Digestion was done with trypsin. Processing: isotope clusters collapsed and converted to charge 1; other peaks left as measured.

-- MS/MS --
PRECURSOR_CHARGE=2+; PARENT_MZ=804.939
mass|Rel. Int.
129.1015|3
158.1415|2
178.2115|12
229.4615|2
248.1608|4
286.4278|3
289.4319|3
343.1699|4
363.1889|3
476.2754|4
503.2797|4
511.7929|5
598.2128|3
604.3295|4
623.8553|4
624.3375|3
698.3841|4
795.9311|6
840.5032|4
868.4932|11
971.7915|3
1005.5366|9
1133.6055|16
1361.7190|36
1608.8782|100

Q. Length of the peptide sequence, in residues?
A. The peptide has 14 residues.

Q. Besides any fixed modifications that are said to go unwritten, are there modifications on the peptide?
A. No.

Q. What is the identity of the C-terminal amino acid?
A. K (lysine).

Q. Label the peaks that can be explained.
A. y2 +TK = 248.16, y3 +D = 363.19, y4 +L = 476.28, y5 +Q = 604.33, b3 +RAD = 343.17, b6 +IIE = 698.38, b8 +GL = 868.49, b9 +H = 1005.54, b9²⁺ = 503.28, b10 +Q = 1133.61, b11²⁺ +L = 623.86, b12 +D = 1361.72, y1-H2O = 129.10, parent-H2O²⁺ = 795.93, parent = 1608.88

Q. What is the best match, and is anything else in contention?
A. RADIIEGLHQLDTK
Certainty: 99%
Close rivals: -

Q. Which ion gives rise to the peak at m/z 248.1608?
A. m/z 248.1608, ion y2, the last 2 residues (TK), charge 1+.

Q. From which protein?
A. glutamine--fructose-6-phosphate transaminase (isomerizing) (LOC118262315, A0A9R0CU65, Spodoptera frugiperda), residues 496 to 509; it is shared, with other genes numbering 2.

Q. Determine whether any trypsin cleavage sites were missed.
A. The sequence shows 1: after R1.